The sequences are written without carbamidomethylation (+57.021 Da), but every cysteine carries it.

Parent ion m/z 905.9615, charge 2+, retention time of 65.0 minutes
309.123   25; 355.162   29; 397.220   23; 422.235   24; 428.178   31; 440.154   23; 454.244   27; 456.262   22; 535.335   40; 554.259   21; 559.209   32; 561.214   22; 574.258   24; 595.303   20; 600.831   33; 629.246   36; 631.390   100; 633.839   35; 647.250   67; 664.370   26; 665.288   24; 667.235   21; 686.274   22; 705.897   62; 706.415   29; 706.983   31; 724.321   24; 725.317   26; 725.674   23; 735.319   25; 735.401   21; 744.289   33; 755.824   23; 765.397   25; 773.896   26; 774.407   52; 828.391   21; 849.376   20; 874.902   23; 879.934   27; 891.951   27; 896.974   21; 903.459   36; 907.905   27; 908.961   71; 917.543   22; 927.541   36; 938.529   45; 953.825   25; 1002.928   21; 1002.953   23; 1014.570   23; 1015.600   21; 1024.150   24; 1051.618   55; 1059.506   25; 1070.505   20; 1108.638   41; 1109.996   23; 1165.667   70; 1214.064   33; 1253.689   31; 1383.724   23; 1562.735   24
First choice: TYYMSGGLQ[-17.0265]PVPIVFR - 0.40
Observed mass: 1809.908 Da
Peak annotations: 631.390 y5, 1165.667 y11, 1051.618 y9, 938.529 y8, 1108.638 y10, 559.209 b4, 428.178 b3, 773.896 y14++, 765.397 y14-NH3++, 1383.724 y13

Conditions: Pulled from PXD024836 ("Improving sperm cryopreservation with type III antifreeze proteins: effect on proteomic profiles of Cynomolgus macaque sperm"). Sample conditions: organism: Macaca fascicularis; material: sperm. Protein cleavage by trypsin. The instrument used was timsTOF Pro.